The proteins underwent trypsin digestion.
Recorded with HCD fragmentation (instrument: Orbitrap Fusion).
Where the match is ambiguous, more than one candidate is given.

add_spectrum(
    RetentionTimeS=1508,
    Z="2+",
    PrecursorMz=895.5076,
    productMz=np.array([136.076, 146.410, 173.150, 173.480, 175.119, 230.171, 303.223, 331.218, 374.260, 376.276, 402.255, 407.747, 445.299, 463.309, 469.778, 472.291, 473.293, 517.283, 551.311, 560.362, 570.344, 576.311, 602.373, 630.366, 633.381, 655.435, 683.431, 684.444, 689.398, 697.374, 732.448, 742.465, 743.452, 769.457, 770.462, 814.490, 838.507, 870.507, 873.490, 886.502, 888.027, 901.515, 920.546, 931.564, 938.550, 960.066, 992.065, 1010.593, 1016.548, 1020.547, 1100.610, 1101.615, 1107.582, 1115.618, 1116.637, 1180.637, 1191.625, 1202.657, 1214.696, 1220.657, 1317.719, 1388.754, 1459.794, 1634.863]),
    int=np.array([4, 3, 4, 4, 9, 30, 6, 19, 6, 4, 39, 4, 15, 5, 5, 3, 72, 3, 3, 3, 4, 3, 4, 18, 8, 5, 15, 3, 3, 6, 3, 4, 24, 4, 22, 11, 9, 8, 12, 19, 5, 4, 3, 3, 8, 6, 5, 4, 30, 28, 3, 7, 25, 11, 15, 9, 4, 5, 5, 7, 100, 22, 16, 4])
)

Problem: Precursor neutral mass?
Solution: The value is 1789.001 Da, the product of (m/z − 1.00728) and 2.

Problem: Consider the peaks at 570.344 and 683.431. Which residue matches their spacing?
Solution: The spacing of 113.087 matches leucine or isoleucine (L/I), whose residue mass is 113.084.

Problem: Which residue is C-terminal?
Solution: The residue is arginine (R).

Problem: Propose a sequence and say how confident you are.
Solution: [TMT6plex]-TAAPISPAYLTSAAAR 99%

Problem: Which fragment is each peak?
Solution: 136.076: Imm-Y, 175.119: y1+, 230.171: cleaved tag, 303.223: a1+, 331.218: b1+, 374.260: a2+, 402.255: b2+, 445.299: a3+, 473.293: b3+, 570.344: b4+, 576.311: y6+, 655.435: a5+, 683.431: b5+, 689.398: y7+, 742.465: a6+, 770.462: b6+, 886.502: precursor-H2O++, 920.546: b8-H2O+, 938.550: b8+, 1020.547: y10+, 1101.615: b9+, 1107.582: y11+, 1202.657: y12-H2O+, 1214.696: b10+, 1220.657: y12+, 1317.719: y13+, 1388.754: y14+, 1459.794: y15+